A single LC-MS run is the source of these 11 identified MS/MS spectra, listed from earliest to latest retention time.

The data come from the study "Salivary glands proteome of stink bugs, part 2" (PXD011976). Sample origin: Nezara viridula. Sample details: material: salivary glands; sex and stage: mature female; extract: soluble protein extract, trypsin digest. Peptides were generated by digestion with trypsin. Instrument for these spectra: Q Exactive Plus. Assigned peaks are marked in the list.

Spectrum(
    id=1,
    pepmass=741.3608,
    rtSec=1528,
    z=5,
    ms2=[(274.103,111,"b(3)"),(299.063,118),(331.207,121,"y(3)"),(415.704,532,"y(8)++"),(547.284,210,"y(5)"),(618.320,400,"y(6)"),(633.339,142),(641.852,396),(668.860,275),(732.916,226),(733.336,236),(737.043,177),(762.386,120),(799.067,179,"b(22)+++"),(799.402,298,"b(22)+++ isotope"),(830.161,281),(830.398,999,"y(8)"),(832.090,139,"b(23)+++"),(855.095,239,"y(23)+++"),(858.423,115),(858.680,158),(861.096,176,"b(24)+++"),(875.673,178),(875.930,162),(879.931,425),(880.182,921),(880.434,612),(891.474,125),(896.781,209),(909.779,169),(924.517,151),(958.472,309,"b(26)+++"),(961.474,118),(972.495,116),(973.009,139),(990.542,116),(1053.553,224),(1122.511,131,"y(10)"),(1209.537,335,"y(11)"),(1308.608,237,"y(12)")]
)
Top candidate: GESLNSSRPPDRPLPSEPVNHQVSYEPDASEGVR (confidence 90%)

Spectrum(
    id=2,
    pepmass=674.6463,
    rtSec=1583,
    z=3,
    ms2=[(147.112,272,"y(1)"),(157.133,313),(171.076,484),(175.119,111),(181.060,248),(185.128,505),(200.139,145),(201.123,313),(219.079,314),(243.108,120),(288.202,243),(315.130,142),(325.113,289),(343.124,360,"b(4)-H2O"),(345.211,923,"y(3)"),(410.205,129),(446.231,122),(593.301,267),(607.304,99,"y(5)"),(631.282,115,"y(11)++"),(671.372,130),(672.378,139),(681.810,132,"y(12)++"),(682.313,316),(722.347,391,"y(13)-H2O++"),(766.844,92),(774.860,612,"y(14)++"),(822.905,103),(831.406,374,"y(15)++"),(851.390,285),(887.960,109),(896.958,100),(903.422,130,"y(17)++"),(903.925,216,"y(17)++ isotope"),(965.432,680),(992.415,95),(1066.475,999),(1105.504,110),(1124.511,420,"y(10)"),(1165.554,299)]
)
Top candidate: ESGSLSVTHGSNMQFDPTK (confidence 99%)

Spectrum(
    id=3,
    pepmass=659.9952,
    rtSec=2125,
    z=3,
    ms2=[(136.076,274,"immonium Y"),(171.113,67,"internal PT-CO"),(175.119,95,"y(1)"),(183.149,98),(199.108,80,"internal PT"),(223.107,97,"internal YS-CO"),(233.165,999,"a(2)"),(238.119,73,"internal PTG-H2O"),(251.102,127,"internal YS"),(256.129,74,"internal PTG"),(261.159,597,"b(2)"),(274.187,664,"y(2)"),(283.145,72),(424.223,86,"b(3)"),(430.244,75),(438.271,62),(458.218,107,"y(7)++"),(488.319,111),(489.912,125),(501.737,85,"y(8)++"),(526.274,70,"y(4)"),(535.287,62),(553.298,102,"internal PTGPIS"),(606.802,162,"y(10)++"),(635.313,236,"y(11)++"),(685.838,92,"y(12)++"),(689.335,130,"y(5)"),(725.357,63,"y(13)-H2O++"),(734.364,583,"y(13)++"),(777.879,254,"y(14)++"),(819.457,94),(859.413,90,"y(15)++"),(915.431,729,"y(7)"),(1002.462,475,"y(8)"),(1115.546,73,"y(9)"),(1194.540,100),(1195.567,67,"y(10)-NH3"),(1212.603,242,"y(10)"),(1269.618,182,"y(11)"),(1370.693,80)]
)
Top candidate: LFYSPTGPISPEYHDVR (confidence 99%)

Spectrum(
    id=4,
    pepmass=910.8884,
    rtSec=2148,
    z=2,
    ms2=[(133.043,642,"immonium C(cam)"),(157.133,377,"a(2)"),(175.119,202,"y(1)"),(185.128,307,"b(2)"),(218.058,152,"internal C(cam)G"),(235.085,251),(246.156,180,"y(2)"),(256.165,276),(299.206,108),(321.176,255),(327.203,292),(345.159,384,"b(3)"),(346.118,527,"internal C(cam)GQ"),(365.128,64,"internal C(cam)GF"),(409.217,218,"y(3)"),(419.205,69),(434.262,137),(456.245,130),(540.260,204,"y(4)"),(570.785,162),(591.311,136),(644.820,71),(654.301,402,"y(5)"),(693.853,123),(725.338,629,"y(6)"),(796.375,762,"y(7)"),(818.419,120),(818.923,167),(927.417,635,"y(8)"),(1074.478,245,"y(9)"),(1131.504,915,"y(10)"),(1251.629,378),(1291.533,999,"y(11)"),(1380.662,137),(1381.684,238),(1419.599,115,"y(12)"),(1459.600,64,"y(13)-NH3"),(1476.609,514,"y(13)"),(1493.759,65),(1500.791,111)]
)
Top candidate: ALC(cam)GQC(cam)GFMAANMYAR (confidence 99%)

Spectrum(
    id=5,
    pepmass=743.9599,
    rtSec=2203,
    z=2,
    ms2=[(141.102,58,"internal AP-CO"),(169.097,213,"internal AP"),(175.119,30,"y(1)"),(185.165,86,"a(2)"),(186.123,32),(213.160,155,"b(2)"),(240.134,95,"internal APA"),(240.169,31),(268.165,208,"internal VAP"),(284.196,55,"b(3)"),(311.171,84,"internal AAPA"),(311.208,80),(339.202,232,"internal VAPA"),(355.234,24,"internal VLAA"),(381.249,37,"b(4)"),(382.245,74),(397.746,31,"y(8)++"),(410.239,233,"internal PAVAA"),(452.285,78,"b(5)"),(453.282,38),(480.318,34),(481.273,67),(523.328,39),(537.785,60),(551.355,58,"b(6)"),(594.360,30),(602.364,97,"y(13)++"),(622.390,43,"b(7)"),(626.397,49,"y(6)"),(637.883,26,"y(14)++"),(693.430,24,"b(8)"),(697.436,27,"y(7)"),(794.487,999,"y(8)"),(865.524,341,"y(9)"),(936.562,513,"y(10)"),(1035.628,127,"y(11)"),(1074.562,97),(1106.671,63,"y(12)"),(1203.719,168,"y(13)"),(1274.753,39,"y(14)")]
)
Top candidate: LVAPAVAAPAPVLAAR (confidence 99%)

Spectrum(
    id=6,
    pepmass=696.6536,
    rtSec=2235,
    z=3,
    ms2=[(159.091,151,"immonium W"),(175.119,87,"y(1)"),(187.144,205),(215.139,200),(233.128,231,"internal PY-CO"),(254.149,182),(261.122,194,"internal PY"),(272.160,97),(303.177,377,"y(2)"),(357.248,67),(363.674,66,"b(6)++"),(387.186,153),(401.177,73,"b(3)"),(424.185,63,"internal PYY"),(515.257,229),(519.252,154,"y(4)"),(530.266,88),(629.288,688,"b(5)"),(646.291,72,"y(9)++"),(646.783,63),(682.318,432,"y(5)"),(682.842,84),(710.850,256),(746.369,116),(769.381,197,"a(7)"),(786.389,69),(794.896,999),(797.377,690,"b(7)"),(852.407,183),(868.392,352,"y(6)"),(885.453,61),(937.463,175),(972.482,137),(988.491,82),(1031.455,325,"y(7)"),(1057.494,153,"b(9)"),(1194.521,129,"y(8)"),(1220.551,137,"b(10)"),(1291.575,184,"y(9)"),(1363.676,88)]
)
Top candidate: REDIDPAPYYWYTDQR (confidence 99%)

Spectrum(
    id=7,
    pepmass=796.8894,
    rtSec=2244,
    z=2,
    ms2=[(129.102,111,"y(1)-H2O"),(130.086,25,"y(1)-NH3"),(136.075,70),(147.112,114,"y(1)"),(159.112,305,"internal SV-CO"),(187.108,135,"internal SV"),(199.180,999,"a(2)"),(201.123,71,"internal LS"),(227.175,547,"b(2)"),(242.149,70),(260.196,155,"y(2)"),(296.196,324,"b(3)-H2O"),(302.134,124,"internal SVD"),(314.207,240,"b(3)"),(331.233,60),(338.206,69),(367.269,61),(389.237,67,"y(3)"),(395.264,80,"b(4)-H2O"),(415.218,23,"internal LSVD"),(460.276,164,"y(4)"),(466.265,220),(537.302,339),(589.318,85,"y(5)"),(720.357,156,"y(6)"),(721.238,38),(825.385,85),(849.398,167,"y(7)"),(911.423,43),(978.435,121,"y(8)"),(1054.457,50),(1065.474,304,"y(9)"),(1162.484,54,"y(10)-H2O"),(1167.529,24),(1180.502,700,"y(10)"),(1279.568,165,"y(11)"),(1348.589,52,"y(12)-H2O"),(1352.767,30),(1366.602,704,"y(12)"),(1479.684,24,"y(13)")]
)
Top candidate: LLSVDSEEMEAELK (confidence 99%)

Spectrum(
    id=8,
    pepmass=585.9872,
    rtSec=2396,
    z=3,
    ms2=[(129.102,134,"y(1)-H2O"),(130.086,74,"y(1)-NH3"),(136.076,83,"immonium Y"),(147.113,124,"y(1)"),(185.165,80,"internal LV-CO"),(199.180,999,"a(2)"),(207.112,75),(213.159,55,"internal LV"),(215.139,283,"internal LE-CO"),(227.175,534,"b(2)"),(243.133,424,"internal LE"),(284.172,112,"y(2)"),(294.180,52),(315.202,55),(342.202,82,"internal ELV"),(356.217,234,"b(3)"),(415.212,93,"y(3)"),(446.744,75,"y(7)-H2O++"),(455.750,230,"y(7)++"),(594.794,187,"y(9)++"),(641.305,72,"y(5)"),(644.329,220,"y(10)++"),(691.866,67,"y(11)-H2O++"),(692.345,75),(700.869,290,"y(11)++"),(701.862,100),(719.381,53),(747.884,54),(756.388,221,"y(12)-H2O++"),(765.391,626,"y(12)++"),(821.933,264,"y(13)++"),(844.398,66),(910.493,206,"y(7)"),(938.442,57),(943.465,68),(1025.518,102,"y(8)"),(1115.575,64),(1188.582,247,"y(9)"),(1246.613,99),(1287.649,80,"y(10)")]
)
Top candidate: ILELVYDIRPEMHK (confidence 99%)

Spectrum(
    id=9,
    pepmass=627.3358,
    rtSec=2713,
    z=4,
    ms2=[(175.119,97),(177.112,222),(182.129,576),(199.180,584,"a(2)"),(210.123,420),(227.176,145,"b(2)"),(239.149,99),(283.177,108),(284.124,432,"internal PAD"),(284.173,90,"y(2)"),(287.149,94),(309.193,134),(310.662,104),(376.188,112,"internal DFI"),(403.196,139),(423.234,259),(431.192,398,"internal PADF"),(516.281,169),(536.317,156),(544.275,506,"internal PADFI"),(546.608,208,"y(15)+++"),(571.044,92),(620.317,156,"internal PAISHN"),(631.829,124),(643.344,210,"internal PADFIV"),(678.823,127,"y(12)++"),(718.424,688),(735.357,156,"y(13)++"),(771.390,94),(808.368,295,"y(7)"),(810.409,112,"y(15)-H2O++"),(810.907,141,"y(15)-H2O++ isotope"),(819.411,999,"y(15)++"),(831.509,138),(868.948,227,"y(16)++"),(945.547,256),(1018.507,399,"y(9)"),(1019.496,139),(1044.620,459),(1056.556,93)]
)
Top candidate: LIPADFIVPAISHNPISGNEHHK (confidence 90%)

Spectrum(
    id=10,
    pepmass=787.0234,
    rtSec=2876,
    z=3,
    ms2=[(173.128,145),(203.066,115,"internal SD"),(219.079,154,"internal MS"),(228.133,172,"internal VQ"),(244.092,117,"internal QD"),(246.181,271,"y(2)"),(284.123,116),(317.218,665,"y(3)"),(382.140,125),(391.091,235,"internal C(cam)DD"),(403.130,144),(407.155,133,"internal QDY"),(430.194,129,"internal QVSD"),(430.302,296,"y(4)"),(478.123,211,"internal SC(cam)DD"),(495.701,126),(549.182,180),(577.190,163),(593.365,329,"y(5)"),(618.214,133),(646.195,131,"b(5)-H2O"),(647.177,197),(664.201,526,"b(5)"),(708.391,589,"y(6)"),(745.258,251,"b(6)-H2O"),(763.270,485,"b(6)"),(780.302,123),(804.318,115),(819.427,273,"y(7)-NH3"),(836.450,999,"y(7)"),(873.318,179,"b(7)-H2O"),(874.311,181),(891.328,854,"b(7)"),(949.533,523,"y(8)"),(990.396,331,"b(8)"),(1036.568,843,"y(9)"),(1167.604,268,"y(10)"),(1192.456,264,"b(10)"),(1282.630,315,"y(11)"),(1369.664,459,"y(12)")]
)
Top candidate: WSC(cam)DDVQVSDMSLQDYIAVK (confidence 99%)

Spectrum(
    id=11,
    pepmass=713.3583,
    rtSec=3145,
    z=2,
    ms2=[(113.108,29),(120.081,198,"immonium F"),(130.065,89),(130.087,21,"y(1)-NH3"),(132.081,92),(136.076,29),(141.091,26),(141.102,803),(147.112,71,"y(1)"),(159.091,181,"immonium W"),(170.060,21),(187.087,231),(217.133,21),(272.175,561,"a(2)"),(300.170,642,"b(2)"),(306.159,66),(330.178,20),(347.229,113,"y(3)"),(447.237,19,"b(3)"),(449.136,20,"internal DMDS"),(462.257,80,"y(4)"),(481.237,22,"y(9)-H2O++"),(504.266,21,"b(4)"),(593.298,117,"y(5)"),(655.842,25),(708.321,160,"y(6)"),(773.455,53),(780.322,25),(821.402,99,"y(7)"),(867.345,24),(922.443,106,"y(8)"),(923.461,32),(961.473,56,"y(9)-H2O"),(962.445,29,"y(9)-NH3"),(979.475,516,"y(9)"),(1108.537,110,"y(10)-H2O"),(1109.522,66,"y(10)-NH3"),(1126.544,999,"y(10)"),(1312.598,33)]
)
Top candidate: LWFGTLDMDSIK (confidence 99%)